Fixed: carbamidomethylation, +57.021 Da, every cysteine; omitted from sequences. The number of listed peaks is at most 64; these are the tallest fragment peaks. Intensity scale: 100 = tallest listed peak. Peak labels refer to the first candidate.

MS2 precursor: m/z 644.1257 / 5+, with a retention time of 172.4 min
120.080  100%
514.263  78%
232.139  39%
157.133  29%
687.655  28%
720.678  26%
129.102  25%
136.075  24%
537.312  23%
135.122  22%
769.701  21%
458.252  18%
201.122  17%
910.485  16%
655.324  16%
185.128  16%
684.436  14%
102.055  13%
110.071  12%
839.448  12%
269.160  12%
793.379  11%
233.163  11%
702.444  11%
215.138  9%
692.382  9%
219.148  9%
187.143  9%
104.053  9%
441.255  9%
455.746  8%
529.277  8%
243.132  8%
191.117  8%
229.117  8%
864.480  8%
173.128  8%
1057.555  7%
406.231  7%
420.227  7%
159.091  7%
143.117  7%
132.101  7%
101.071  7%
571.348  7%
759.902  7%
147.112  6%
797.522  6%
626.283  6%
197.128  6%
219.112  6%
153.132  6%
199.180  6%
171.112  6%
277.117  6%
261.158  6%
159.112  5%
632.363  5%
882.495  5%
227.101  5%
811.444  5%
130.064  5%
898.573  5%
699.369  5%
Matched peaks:
232.139 y2 +GR
458.252 y8++
514.263 y14+++
687.655 y18+++
720.678 y19+++ +V
769.701 y20+++ +F
793.379 y21+++ +A
171.112 b2 +VA
441.255 b4 +RN
692.382 b7 +PPG
839.448 b8 +F
420.227 b8++
910.485 b9 +A
455.746 b9++
1057.555 b10 +F
529.277 b10++
143.117 a2
882.495 a9
191.117 internal FA-CO
201.122 internal VE-CO
215.138 internal EL-CO
219.112 internal FA
229.117 internal VE
243.132 internal EL
277.117 internal EF
626.283 internal PRDAAD
102.055 immonium E
120.080 immonium F
Assignment: VARNPPGFAFVEFEDPRDAADAVRELDGR (probable, 90%)
Modified residues: none | Formula: C141H214N42O45 | Intensity explained: 57% | Bonds covered: 10 of 28 | Measured neutral mass: 3215.592 Da | Order not fixed by the main ion series: V1-A2, R3-N4, P5-G7, E12-D15, P16-D21, A22-D27, G28-R29

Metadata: The sample originates from Homo sapiens. The fragmentation method was HCD.